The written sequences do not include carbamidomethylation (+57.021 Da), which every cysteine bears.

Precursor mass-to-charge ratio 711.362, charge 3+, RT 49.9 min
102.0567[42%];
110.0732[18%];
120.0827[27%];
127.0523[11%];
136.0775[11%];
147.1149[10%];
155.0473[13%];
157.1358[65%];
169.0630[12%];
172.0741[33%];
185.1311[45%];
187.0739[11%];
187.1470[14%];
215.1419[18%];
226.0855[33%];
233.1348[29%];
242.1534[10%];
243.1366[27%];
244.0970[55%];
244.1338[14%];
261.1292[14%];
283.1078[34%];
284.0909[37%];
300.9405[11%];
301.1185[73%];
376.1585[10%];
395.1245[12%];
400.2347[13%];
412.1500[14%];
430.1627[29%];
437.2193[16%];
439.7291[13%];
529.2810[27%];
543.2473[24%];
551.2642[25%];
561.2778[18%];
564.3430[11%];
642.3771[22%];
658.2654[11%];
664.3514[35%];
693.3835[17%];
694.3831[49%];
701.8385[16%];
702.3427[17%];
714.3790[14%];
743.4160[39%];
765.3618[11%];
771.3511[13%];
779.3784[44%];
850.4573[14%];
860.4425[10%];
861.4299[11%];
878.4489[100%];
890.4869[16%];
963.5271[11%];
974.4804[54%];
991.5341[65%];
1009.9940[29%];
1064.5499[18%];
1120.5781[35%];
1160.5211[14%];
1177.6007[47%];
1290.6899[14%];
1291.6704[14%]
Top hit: LAGNDYAHLGETFTLERPQ
Match probability: 0.99
Other possibilities: nothing close
Chemical formula: C94H142N26O31
Monoisotopic mass: 2131.0334 Da
Cleavages seen: 13 of 18
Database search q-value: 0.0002
Neutral mass: 2131.064 Da
Explained peaks: 102.0567 -> imm(E); 110.0732 -> imm(H); 120.0827 -> imm(F); 136.0775 -> imm(Y); 157.1358 -> a2; 185.1311 -> b2; 242.1534 -> b3; 244.1338 -> y2; 400.2347 -> y3; 437.2193 -> internal HLGE; 529.2810 -> y4; 714.3790 -> y12++; 743.4160 -> y6; 890.4869 -> y7; 974.4804 -> y17++; 991.5341 -> y8; 1009.9940 -> y18++; 1120.5781 -> y9; 1177.6007 -> y10; 1290.6899 -> y11

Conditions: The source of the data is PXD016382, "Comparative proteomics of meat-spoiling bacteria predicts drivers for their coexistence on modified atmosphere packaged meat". Sample details: material: bacterial cells; medium: meat simulation medium; time: exponential growth phase. enzyme=trypsin. Run on Q Exactive HF-X, fragmented with HCD.